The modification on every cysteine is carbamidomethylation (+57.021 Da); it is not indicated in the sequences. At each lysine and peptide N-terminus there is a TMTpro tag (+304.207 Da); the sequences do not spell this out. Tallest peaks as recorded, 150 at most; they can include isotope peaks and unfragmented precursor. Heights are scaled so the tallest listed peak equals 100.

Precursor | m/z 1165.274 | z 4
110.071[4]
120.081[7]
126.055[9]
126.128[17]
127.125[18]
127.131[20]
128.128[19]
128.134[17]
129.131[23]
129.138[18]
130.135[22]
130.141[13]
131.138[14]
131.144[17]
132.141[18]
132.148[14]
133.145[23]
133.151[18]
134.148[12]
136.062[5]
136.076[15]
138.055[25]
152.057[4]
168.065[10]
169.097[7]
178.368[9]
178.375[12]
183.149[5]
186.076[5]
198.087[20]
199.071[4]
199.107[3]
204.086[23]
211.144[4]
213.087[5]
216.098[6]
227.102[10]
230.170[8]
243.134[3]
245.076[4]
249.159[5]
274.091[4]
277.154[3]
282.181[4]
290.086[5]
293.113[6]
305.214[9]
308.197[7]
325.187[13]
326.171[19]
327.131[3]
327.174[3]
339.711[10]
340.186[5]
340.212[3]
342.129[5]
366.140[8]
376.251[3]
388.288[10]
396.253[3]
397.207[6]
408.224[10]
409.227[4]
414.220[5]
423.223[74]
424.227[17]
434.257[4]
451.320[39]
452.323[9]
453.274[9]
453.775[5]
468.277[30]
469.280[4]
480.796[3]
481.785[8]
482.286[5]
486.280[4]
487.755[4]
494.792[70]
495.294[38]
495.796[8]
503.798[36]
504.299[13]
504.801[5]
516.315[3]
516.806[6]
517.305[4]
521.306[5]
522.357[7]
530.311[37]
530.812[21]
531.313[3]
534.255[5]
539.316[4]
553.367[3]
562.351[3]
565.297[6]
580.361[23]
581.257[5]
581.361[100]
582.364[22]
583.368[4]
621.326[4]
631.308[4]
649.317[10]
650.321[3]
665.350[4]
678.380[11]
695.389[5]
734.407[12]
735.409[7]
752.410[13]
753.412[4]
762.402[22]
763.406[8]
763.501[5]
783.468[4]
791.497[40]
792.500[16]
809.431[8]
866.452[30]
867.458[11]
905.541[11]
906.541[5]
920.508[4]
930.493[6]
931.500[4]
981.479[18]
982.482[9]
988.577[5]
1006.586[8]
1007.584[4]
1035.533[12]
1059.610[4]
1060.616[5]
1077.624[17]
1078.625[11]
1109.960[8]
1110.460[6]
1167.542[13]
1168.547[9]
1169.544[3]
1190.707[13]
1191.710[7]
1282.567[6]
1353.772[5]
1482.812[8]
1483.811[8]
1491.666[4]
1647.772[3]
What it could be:
#1 YLPLNTALYEPPLDPELPALDS[Phospho]DGDS[Phospho]DDGEDGGGDEK, almost certain
Modified residues: phosphorylation on S22 and phosphorylation on S26; Elemental formula: C183[13C]14H301N41[15N]4O80P2; Share of listed intensity explained: 59%; Bonds covered: 18 of 36; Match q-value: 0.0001; Order taken from the database: P3-L4, P11-D27, G29-E30
Peaks accounted for: 126.13 [reporter]; 127.13 [reporter]; 127.13 [reporter]; 128.13 [reporter]; 128.13 [reporter]; 129.13 [reporter]; 129.14 [reporter]; 130.14 [reporter]; 130.14 [reporter]; 131.14 [reporter]; 131.14 [reporter]; 132.14 [reporter]; 132.15 [reporter]; 133.15 [reporter]; 133.15 [reporter]; 134.15 [reporter]; 136.08 [imm Y]; 282.18 [internal LPA]; 305.21 [intact tag]; 308.20 [internal PPL]; 325.19 [internal PLN]; 326.17 [internal PLD]; 327.17 [internal PLD iso1]; 340.19 [internal PEL]; 342.13 [internal DPE]; 397.21 [internal PALD]; 423.22 [internal PPLD]; 424.23 [internal PPLD iso1]; 451.32 [y(1)]; 452.32 [y(1) iso1]; 468.28 [b(1)]; 469.28 [b(1) iso1]; 553.37 [a(2)]; 562.35 [y(2)-H2O]; 580.36 [y(2)]; 581.36 [b(2)]; 582.36 [b(2) iso1]; 583.37 [b(2) iso2]; 649.32 [internal PPLDPE]; 650.32 [internal PPLDPE iso1]; 665.35 [internal PLDPEL]; 695.39 [y(3)]; 752.41 [y(4)]; 753.41 [y(4) iso1]; 763.50 [a(4)]; 791.50 [b(4)]; 792.50 [b(4) iso1]; 809.43 [y(5)]; 866.45 [y(6)]; 867.46 [y(6) iso1]; 905.54 [b(5)]; 906.54 [b(5) iso1]; 981.48 [y(7)]; 982.48 [y(7) iso1]; 988.58 [b(6)-H2O]; 1006.59 [b(6)]; 1007.58 [b(6) iso1]; 1059.61 [b(7)-H2O]; 1060.62 [b(7)-H2O iso1]; 1077.62 [b(7)]; 1078.63 [b(7) iso1]; 1167.54 [y(9)]; 1168.55 [y(9) iso1]; 1169.54 [y(9) iso2]; 1190.71 [b(8)]; 1191.71 [b(8) iso1]; 1282.57 [y(10)]; 1353.77 [b(9)]; 1482.81 [b(10)]; 1483.81 [b(10) iso1]

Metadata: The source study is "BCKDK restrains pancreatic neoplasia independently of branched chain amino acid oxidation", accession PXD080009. The sample under study is from Mus musculus. Mouse pancreas tissue from a KRAS G12D PanIN model was analysed to study the role of BCKDK and BCKDH complex loss in pancreatic neoplasia. Phosphopeptides were enriched and quantified with TMT 16-plex labelling. Recorded for this sample: material: pancreas tissue; extract: phosphopeptide enrichment (Fe-NTA). The protease here was trypsin. Run on Orbitrap Fusion Lumos, fragmented with HCD.